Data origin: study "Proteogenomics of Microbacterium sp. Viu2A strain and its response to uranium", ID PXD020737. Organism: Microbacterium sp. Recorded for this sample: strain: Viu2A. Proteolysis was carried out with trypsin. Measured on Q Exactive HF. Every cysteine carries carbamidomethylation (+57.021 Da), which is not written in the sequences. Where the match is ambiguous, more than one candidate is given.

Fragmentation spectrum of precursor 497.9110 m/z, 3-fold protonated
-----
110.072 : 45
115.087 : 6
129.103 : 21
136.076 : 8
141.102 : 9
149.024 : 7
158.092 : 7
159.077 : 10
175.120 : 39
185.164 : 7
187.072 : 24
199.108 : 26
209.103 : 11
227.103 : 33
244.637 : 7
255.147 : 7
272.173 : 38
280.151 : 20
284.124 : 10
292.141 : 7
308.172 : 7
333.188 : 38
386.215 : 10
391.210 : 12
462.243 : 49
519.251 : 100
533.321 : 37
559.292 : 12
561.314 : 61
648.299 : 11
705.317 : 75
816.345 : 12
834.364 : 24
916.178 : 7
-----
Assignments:
y1 +R 175.120
y3 +GT 333.188
y5 +GE 519.251
y6 +E 648.299
y7 +G 705.317
y8 +E 834.364
b3 +GPH 292.141
b4 +V 391.210
b5 +A 462.243
b6 +V 561.314
y1-NH3 158.092
y8-H2O 816.345
a6 533.321
int GT 159.077
int EG 187.072
int PE-CO 199.108
int PE 227.103
int PEG 284.124
int HVA 308.172
imm. H 110.072
Proposed peptide: GPHVAVPEGEGEGTR - 0.99
Molecular formula: C62H98N20O23; Precursor mass error: -0.1 ppm; Cleavages seen: 10 of 14; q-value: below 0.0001; Precursor neutral mass: 1490.711 Da; Residues whose order the peaks leave open: G1-H3, G11-E12, G13-T14